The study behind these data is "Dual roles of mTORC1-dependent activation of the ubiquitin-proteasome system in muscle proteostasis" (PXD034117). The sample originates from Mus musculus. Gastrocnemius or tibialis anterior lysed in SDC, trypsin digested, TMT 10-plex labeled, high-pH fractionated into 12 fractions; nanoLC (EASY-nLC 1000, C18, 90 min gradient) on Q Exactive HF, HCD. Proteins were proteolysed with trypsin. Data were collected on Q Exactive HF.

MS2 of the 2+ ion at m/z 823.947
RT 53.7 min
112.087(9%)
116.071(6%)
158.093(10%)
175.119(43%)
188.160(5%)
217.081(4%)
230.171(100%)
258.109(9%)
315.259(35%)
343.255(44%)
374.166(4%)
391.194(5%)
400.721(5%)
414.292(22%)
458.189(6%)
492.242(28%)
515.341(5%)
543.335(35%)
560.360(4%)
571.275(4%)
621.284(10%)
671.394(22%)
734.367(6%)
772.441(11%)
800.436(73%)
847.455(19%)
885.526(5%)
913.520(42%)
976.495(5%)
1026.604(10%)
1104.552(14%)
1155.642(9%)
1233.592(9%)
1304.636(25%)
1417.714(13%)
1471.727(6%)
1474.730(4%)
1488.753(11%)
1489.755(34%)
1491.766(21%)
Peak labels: y1 (175.12), y3 (391.19), y4 (492.24), y5 (621.28), y6 (734.37), y7 (847.46), y8 (976.50), y9 (1104.55), y10 (1233.59), y11 (1304.64), b1 (343.26), b2 (414.29), b3 (543.34), b4 (671.39), b5 (800.44), b6 (913.52), b7 (1026.60), b8 (1155.64), y1-NH3 (158.09), y3-NH3 (374.17), a1 (315.26), a3 (515.34), a5 (772.44), a6 (885.53), SE internal (217.08), EQ internal (258.11), AEQE internal (458.19), R-NH3 immonium (112.09), whole tag (230.17)
Call: [TMT6plex]-LAEQELIETSER
Estimated confidence: 99%
PTMs: a TMT 6/10/11-plex tag on the N-terminus | Elemental formula: C67[13C]4H120N17[15N]O26 | Theoretical neutral mass: 1645.8726 Da | Bond coverage: 10 of 11 | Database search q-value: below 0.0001 | Measured neutral mass: 1645.879 Da | Stretches of unproven order: S10-E11